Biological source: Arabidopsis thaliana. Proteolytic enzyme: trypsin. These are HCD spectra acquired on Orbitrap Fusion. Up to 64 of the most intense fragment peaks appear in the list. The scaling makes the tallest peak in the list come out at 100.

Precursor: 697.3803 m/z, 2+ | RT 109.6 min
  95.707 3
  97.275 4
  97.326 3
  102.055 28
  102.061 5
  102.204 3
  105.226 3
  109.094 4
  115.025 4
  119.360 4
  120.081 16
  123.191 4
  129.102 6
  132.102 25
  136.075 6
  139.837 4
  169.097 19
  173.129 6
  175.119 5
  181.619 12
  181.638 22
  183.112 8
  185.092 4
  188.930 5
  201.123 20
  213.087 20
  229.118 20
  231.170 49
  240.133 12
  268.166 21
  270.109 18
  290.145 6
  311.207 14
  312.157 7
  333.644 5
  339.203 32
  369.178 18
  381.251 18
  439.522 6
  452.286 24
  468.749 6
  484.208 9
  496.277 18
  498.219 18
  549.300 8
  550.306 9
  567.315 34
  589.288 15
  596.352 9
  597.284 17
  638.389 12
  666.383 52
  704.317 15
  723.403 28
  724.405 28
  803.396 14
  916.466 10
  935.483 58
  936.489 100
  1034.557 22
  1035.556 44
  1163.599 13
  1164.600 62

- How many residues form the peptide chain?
  The peptide has 14 residues.

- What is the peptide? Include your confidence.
  APAVLDVGPDVEVL [99%]

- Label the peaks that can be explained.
  - imm. E, 102.055
- y1, 132.102
- b2, 169.097
- y2, 231.170
- b3, 240.133
- int(PAV), 268.166
- int(GPD), 270.109
- a4, 311.207
- int(PDV), 312.157
- b4, 339.203
- int(DVGP), 369.178
- int(PAVL), 381.251
- b5, 452.286
- int(PAVLD), 496.277
- b6-H2O, 549.300
- b6, 567.315
- a7, 638.389
- b7, 666.383
- b8, 723.403
- b10, 935.483
- b11, 1034.557
- b12, 1163.599

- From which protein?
  Probable pyridoxal 5'-phosphate synthase subunit PDX2 (PDX2, Q8LAD0), residues 144 to 157.